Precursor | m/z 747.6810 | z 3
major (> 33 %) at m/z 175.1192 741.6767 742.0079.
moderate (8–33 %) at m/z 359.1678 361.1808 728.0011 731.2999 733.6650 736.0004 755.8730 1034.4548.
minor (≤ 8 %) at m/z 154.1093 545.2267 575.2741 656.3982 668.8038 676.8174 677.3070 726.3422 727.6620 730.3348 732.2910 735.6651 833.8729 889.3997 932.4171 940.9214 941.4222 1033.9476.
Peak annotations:
  175.1192 y1
  361.1808 y3
  575.2741 y5
  889.3997 y8
  755.8730 y13++
  359.1678 b3
  545.2267 b5
  731.2999 b7
  676.8174 b12++
  833.8729 b15++
  940.9214 b17++
  1033.9476 b19++
  668.8038 y12-H2O++
  1034.4548 y19-NH3++
  932.4171 b17-NH3++
  741.6767 prec-H2O+++
  742.0079 prec-NH3+++
  941.4222 b17++ isotope
Best match: RSDADADRPRPDQADVDADR
ID confidence: 90%
Modified residues: none
Calculated mass: 2240.0166 Da
Precursor error: +2.0 ppm
Explained intensity: 80%
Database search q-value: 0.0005
Protein: Uncharacterized protein (FRAAL4361, Q0RHM3)
Protein positions: 328-347
Measured neutral mass: 2240.021 Da
Order not shown by the fragments: R1-D3, A4-D5, A6-D7, R8-D12, Q13-D15, V16-D17, A18-D19

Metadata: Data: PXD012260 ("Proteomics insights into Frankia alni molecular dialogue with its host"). Origin (species): Frankia alni ACN14a. Sample details: strain: ACN14a. Proteins were subjected to digestion with trypsin. Mass spectrometer used: Q Exactive.